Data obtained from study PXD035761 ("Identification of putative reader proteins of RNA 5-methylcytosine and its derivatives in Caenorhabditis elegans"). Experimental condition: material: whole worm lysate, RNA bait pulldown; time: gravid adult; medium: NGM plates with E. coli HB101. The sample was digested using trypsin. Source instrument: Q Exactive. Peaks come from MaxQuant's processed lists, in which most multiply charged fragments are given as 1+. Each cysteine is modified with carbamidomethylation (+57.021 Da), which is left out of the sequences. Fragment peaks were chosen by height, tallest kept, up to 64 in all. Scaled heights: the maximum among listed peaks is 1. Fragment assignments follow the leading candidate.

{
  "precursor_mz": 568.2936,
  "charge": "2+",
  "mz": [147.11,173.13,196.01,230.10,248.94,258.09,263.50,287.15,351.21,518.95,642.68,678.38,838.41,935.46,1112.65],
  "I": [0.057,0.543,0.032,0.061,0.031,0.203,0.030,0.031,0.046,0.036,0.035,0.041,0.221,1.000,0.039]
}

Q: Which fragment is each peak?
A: {"y1": 147.11, "y3": 351.21, "y6": 678.38, "y7": 838.41, "y8": 935.46, "a2": 173.13, "int PC-CO": 230.10, "int PC": 258.09}

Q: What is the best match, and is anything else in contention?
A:
* SIPCLVDGFK, confident

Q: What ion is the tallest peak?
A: m/z 935.46 corresponds to y8, i.e. the last 8 residues (PCLVDGFK), charge 1+.

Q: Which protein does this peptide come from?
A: DNA topoisomerase 2 top-2 (top-2, Q23670), residues 749 to 758.

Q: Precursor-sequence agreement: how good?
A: The m/z should be 568.2944 in theory, so the error is -1.5 ppm.

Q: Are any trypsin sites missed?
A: No site was missed.